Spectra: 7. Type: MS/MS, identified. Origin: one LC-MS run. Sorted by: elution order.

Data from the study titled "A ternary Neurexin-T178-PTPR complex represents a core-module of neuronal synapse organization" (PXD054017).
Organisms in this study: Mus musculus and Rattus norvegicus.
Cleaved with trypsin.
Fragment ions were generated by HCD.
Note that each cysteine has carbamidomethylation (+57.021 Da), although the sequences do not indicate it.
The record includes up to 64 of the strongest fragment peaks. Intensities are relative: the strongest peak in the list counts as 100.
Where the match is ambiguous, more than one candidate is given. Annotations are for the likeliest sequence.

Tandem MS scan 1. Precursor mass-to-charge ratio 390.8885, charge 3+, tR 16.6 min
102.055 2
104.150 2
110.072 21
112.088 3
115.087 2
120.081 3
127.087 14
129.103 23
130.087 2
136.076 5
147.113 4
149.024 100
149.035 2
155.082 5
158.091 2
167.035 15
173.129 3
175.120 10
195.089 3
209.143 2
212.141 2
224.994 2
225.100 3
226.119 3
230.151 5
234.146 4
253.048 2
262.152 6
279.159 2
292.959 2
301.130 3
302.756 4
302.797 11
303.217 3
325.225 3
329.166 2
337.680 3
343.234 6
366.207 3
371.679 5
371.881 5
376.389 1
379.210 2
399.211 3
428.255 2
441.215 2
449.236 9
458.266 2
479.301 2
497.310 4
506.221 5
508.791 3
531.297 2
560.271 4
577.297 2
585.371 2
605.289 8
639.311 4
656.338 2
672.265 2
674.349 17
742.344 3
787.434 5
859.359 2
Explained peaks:
mz,ion
147.113,y1 +K
234.146,y2 +S
449.236,y4 +SQ
577.297,y5 +Q
674.349,y6 +P
337.680,y6^2
787.434,y7 +L
458.266,y8^2 +K
508.791,y9^2 +T
371.881,y10^3 +P
155.082,b2 +GP
497.310,b5 +TKL
129.103,y1-18
130.087,y1-17
560.271,y5-17
656.338,y6-18
329.166,y6-17^2
479.301,b5-18
127.087,a2
325.225,internal-TKL-18
343.234,internal-TKL
Candidates:
  GPTKLPQSQSK (confident, 99%)
Formula: C50H87N15O17; Intensity explained: 31%; Stretches of unproven order: S8-Q9

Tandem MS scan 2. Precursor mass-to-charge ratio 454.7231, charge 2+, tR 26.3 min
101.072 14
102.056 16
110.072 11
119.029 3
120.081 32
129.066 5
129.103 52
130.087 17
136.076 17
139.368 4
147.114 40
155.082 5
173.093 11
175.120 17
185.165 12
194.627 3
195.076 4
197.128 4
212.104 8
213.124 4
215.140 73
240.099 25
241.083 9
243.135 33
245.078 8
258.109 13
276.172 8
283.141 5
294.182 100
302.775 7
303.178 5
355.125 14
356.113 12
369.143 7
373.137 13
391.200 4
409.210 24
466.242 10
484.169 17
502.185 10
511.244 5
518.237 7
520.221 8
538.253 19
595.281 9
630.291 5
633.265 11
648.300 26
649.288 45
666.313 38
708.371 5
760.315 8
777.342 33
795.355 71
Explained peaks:
mz,ion
147.114,y1 +K
294.182,y2 +F
409.210,y3 +D
538.253,y4 +E
666.313,y5 +Q
795.355,y6 +E
243.135,b2 +IE
129.103,y1-18
130.087,y1-17
276.172,y2-18
391.200,y3-18
648.300,y5-18
649.288,y5-17
777.342,y6-18
215.140,a2
240.099,internal-EQ-18
245.078,internal-ED
258.109,internal-EQ
355.125,internal-QED-18
373.137,internal-QED
101.072,immonium Q
102.056,immonium E
120.081,immonium F
Candidates:
  IEQEDFK (confident, 99%)
Formula: C40H61N9O15; Intensity explained: 74%; Stretches of unproven order: none

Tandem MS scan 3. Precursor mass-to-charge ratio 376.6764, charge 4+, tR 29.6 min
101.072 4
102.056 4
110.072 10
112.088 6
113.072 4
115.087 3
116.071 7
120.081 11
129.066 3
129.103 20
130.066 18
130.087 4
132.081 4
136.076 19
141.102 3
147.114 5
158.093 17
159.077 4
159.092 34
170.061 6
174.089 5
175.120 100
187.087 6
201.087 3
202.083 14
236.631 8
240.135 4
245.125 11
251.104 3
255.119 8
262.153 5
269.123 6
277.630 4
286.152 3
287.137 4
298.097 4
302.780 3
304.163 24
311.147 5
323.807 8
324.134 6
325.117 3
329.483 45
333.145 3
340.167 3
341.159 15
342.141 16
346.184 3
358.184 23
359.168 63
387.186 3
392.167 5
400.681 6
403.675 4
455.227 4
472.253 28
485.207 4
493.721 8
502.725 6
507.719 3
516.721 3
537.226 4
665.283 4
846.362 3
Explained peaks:
mz,ion
175.120,y1 +R
304.163,y2 +E
472.253,y4 +PA
236.631,y4^2
846.362,b6
516.721,b7^2 +W
158.093,y1-17
286.152,y2-18
287.137,y2-17
455.227,y4-17
240.135,b2-18
537.226,b4-18
333.145,b5-18^2
507.719,b7-18^2
102.056,a1
201.087,internal-AE
298.097,internal-CH
101.072,immonium Q
110.072,immonium H
112.088,immonium R-17
136.076,immonium Y
159.092,immonium W
Candidates:
  EKCHQYWPAER (probable, 90%)
Formula: C66H94N20O19S; Intensity explained: 43%; Stretches of unproven order: E1-Y6, P8-A9

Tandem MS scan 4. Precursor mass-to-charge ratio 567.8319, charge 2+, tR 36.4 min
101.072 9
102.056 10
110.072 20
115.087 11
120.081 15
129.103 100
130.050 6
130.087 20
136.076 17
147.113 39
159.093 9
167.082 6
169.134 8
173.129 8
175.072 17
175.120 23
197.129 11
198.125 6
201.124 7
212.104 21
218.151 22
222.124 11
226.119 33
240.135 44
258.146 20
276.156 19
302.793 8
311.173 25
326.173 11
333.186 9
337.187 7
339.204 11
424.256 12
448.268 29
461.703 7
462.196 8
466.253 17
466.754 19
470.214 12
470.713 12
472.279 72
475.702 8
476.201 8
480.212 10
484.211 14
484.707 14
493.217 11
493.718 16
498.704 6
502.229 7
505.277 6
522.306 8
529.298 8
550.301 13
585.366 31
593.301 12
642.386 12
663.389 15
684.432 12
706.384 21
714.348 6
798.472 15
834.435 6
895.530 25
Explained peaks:
mz,ion
147.113,y1 +K
276.156,y2 +E
472.279,y4 +PV
585.366,y5 +L
684.432,y6 +V
798.472,y7 +N
895.530,y8 +P
448.268,y8^2
240.135,b2 +[Gln->pyro-Glu]-QK
337.187,b3 +P
550.301,b5 +NV
663.389,b6 +L
129.103,y1-18
130.087,y1-17
258.146,y2-18
222.124,b2-18
522.306,a5
311.173,internal-PNV
326.173,internal-PVE
424.256,internal-PNVL
101.072,immonium Q
102.056,immonium E
Candidates:
  [Gln->pyro-Glu]-QKPNVLPVEK (confident, 99%)
Formula: C52H87N13O15; Intensity explained: 52%; Stretches of unproven order: Q1-K2, P7-V8

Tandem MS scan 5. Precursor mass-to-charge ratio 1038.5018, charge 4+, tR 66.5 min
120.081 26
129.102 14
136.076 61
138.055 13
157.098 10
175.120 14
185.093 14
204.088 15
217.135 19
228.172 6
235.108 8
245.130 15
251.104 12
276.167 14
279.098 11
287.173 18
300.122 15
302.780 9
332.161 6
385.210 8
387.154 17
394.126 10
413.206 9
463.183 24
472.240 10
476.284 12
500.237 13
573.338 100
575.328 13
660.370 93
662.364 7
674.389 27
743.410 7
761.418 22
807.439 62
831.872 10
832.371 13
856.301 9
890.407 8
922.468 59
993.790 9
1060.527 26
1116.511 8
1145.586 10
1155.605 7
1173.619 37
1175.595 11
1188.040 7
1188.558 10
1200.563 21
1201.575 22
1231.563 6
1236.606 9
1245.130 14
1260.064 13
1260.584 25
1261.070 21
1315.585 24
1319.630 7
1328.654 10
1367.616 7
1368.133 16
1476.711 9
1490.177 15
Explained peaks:
mz,ion
175.120,y1 +R
276.167,y2 +T
476.284,y4 +SI
573.338,y5 +P
287.173,y5^2
660.370,y6 +S
807.439,y7 +F
922.468,y8 +D
1200.563,y10 +YD
1315.585,y11 +D
831.872,y14^2 +PSY
1188.040,y21^2
1231.563,y22^2 +S
1260.064,y23^2 +G
1367.616,y25^2 +SQ
228.172,b2 +VK
674.389,b6
761.418,b7 +S
1060.527,b10 +PSD
1173.619,b11 +I
1245.130,b24^2
743.410,b7-18
1155.605,b11-18
1236.606,b24-17^2
1328.654,b26-17^2
157.098,internal-SP-28
185.093,internal-SP
217.135,internal-PF-28
235.108,internal-FS
245.130,internal-PF
251.104,internal-SY
279.098,internal-YD
300.122,internal-PSD
332.161,internal-PFS
385.210,internal-ISPS
387.154,internal-SPSD
394.126,internal-DYD
413.206,internal-PSDI
463.183,internal-PSYD
120.081,immonium F
136.076,immonium Y
832.371,y14^2 13C
1201.575,y10 13C
Candidates:
  VKEFGISPSDIPFSQGSGSRPDLSPSYDYDDFSPSITR (confident, 98%)
Formula: C184H272N46O64; Intensity explained: 78%; Stretches of unproven order: V1-K2, E3-I6, P8-D10, P12-F13, S14-Q15, G18-S24, P25-Y27, Y29-D30, S35-I36

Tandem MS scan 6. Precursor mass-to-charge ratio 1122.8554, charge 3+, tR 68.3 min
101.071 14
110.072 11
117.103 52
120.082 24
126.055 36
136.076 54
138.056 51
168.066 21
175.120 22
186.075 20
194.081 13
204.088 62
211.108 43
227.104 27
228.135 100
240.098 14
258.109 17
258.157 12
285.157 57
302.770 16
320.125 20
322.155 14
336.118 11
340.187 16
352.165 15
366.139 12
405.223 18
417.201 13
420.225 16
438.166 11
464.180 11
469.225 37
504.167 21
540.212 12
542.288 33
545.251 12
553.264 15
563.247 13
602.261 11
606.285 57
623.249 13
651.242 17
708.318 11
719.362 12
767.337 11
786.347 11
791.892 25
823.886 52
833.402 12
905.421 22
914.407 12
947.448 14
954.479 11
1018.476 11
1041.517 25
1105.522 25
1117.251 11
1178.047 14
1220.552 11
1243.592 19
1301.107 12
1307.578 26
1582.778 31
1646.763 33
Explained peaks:
mz,ion
175.120,y1 +R
322.155,y2 +M[Oxidation]
469.225,y3 +F
606.285,y4 +H
719.362,y5 +I
833.402,y6 +N
947.448,y7 +N
1105.522,y9 +SA
553.264,y9^2
1220.552,y10 +D
1307.578,y11 +S
1646.763,y14 +PEL
823.886,y14^2
905.421,y15^2 +Y
228.135,b2 +VQ
285.157,b3 +G
563.247,b5 +YD
767.337,b7 +GF
914.407,b8 +F
258.157,y2-64
405.223,y3-64
542.288,y4-64
1243.592,y11-64
791.892,y14-64^2
211.108,b2-17
602.261,b6-18
227.104,internal-PE
240.098,internal-EQ-18
258.109,internal-EQ
320.125,internal-DGF
336.118,internal-GYD
340.187,internal-PEL
352.165,internal-GFF
417.201,internal-TSVE
464.180,internal-QGYD
101.071,immonium Q
110.072,immonium H
120.082,immonium F
136.076,immonium Y
Candidates:
  VQGYDGFFVTSVEQYPELSDSANNIHFM[Oxidation]R (confident, 99%)
Formula: C150H216N38O49S; Intensity explained: 65%; Stretches of unproven order: V1-Q2, Y4-D5, G6-F7, V9-Q14, P16-L18, S21-A22

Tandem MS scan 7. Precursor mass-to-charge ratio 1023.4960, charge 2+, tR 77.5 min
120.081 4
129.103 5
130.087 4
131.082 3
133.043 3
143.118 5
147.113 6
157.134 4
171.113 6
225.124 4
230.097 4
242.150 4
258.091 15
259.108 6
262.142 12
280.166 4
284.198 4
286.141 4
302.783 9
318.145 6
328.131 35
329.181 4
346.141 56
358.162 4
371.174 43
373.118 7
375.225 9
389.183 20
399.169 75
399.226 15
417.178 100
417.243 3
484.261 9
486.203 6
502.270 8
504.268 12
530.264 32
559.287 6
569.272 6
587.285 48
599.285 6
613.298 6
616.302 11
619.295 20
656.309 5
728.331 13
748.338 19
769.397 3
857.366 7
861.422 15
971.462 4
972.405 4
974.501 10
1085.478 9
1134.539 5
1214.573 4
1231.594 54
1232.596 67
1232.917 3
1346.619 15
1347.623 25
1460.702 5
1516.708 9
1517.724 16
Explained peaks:
mz,ion
147.113,y1 +K
262.142,y2 +D
375.225,y3 +L
504.268,y4 +E
619.295,y5 +D
748.338,y6 +E
861.422,y7 +L
974.501,y8 +L
1134.539,y9 +C
1231.594,y10 +P
616.302,y10^2
1346.619,y11 +D
259.108,b2 +[Gln->pyro-Glu]-QF
346.141,b3 +S
417.178,b4 +A
530.264,b5 +L
587.285,b6 +G
129.103,y1-18
130.087,y1-17
1214.573,y10-17
328.131,b3-18
399.169,b4-18
569.272,b6-18
318.145,a3
389.183,a4
502.270,a5
559.287,a6
143.118,internal-LG-28
171.113,internal-LG
230.097,internal-PC-28
242.150,internal-ALG
258.091,internal-PC
284.198,internal-LGL
286.141,internal-GLD
329.181,internal-SALG
358.162,internal-LED
371.174,internal-PCL
373.118,internal-DPC
399.226,internal-LGLD
484.261,internal-PCLL
486.203,internal-LDPC
728.331,internal-PCLLED
120.081,immonium F
133.043,immonium C(cam)
1232.596,y10 13C
Candidates:
  [Gln->pyro-Glu]-QFSALGLDPCLLEDELDK (confident, 99%)
Formula: C90H140N20O32S; Intensity explained: 86%; Stretches of unproven order: Q1-F2